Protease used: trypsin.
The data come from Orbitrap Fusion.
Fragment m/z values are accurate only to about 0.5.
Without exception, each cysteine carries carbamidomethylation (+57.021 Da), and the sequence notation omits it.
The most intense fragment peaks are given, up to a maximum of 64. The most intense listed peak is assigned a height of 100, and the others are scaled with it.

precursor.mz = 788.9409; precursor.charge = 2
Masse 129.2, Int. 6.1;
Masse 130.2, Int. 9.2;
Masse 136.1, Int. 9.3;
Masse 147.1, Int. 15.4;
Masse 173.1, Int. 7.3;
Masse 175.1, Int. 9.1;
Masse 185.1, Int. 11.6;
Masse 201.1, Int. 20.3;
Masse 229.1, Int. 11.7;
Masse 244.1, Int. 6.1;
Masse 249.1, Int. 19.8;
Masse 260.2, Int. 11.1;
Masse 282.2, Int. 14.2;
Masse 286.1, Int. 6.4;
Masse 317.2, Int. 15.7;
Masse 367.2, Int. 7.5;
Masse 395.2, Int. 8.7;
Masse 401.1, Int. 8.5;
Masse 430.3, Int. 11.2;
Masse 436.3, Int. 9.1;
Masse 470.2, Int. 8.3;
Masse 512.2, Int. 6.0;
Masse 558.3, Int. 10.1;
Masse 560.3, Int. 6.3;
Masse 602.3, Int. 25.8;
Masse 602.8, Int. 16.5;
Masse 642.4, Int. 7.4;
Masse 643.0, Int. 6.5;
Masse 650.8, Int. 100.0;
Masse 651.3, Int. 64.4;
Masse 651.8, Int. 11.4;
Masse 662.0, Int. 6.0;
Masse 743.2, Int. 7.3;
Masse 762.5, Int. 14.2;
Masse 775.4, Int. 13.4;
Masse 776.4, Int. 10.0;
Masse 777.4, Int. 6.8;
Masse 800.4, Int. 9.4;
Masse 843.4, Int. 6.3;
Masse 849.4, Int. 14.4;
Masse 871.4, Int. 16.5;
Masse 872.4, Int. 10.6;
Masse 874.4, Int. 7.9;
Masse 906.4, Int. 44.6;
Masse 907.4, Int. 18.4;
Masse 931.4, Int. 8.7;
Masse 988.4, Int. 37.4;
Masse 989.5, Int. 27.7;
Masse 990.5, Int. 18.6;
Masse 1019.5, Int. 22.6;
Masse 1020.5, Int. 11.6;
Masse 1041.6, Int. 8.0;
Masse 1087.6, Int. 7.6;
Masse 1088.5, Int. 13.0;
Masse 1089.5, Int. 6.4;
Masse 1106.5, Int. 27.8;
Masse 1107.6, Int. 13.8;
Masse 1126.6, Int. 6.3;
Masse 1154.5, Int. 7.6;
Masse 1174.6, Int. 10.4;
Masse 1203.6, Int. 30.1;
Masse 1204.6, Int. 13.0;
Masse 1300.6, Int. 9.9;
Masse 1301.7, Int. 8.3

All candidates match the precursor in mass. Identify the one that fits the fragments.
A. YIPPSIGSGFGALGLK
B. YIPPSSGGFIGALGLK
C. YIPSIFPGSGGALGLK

Answer: A
The b and y ion matches total 15 for A, 12 for B and 10 for C.

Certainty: 99%
Fragment assignments: y(14)(2+) at 650.8 | y(10) at 906.4 | y(13) at 1203.6 | y(12) at 1106.5 | y(13)(2+) at 602.3 | y(11) or b(10) at 1019.5 | a(2) at 249.1 | y(10) M+1 at 907.4 | y(3) at 317.2 | y(1) at 147.1 | y(9) at 849.4 | y(8) at 762.5 | y(12) M+1 at 1107.6 | y(13) M+1 at 1204.6 | y(12)-H2O at 1088.5 | y(4) at 430.3 | y(2) at 260.2 | b(9) at 872.4 | y(6) or b(5) at 558.3 | y(14) at 1300.6 | y(14) M+1 at 1301.7 | y(1)-H2O at 129.2